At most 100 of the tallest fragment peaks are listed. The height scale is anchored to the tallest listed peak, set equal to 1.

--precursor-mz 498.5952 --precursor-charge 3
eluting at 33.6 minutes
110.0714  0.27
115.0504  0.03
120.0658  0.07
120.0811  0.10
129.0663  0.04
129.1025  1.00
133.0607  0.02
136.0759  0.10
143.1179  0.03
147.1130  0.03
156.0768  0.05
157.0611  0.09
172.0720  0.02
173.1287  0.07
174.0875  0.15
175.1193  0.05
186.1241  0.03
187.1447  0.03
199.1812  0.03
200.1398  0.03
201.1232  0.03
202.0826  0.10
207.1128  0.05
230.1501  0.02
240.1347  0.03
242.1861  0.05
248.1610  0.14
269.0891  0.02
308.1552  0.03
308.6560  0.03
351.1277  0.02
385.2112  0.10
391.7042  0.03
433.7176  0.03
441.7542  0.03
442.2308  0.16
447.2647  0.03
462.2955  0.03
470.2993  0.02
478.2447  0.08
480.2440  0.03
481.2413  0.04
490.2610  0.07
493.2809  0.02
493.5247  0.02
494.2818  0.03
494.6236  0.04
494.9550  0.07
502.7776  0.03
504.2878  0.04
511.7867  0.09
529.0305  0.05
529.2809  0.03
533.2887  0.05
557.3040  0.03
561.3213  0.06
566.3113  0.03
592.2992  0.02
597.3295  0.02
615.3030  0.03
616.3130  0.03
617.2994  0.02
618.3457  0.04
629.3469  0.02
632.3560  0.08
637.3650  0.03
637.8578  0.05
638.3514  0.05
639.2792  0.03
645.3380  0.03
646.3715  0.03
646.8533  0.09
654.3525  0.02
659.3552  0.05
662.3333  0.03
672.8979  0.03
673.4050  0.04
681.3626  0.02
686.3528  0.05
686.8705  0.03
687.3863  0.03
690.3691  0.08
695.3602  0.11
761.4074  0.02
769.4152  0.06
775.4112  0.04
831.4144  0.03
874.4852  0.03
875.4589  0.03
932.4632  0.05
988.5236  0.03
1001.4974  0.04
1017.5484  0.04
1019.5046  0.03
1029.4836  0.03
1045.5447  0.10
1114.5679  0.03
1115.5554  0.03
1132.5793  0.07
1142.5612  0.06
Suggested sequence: NSGNVERFQTLKT, probability 99%
Modified residues: none
Formula: C63H104N20O22
Calculated mass: 1492.7634 Da
Share of listed intensity explained: 19%
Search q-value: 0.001
Source protein: 26S proteasome non-ATPase regulatory subunit 13 (PSMD13, Q9UNM6)
Protein's organism: Homo sapiens
Neutral mass: 1492.764 Da
Matched peaks:
120.07 y1
120.08 imm. F
174.09 a2
202.08 b2
230.15 y2-H2O
248.16 y2
447.26 y7 2+
462.30 y4
502.78 y8-H2O 2+
511.79 y8 2+
561.32 y9 2+
615.30 b11-NH3 2+
618.35 y10 2+
646.85 y11 2+
681.36 y12-H2O 2+
690.37 y12 2+

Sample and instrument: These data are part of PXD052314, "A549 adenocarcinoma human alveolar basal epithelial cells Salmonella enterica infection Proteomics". Species listed for the study: Escherichia coli and Homo sapiens. Conditions of this sample: strain: A549; material: cells. Enzyme field: none; sample not digested. How were the spectra acquired? On Orbitrap Exploris 480, using HCD.